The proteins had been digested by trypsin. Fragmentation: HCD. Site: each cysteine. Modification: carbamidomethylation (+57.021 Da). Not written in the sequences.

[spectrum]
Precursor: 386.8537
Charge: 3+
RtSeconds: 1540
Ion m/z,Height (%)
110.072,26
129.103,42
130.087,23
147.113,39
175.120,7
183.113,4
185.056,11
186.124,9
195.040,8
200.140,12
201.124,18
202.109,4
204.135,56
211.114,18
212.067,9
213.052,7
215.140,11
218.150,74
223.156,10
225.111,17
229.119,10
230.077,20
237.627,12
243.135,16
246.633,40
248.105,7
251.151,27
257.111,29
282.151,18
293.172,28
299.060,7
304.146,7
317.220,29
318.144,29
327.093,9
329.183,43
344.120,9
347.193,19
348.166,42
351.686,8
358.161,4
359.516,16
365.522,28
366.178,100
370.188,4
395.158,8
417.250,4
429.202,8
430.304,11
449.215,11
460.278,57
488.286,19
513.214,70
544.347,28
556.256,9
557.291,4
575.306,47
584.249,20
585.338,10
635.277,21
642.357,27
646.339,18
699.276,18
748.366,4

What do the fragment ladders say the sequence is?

Precursor record: m/z 386.8537 | charge 3+ | neutral mass 1157.539 Da.

With water plus a proton (19.018) as the starting point, the y ladder from the C-terminus reads:
y1 147.113: +128.095 = K
y2 218.150: +71.037 = A
y3 347.193: +129.043 = E
y4 460.278: +113.085 = L/I
y5 575.306: +115.028 = D
y6 646.339: +71.033 = A
Mass difference, last y ion to MH+: 512.21 = a gap (residues unknown)

b ladder as read from the N-terminus, with a proton (1.007) as the base:
b2 251.151: +250.144 = a gap (could be H + L/I, in either order)
b3 366.178: +115.027 = D
b4 513.214: +147.036 = M(+15.99)
b5 584.249: +71.035 = A
b6 699.276: +115.027 = D

That gives [250.144 Da]DM[+15.9949]ADLEAK; these steps do not settle the rest. L stands for leucine or isoleucine, which have the same mass.

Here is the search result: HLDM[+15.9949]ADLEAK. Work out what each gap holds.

HL accounts for the 250.144 gap (calc. 250.143).
Peptide mass: 1157.539 Da (calculated).

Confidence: very strong, 99%
Annotated peaks: {"b3+": 366.178, "y2+": 218.150, "b4+": 513.214, "y4+": 460.278, "y5+": 575.306, "y3-H2O+": 329.183, "b3-H2O+": 348.166, "y1-H2O+": 129.103, "y1+": 147.113, "b4++": 257.111, "precursor-CH4SO+++": 365.522, "b2+": 251.151, "imm H": 110.072, "y1-NH3+": 130.087, "b6-CH4SO+": 635.277, "b5+": 584.249, "y3+": 347.193, "y6+": 646.339, "b6+": 699.276, "y2-NH3+": 201.124, "int. LE": 243.135, "y2-H2O+": 200.140, "b4-CH4SO+": 449.215, "int. LE-CO": 215.140, "int. LD": 229.119, "a2+": 223.156, "a5+": 556.256, "int. ADLE": 429.202, "b4-H2O++": 248.105, "int. DLE": 358.161, "y5-H2O+": 557.291, "b7-CH4SO+": 748.366}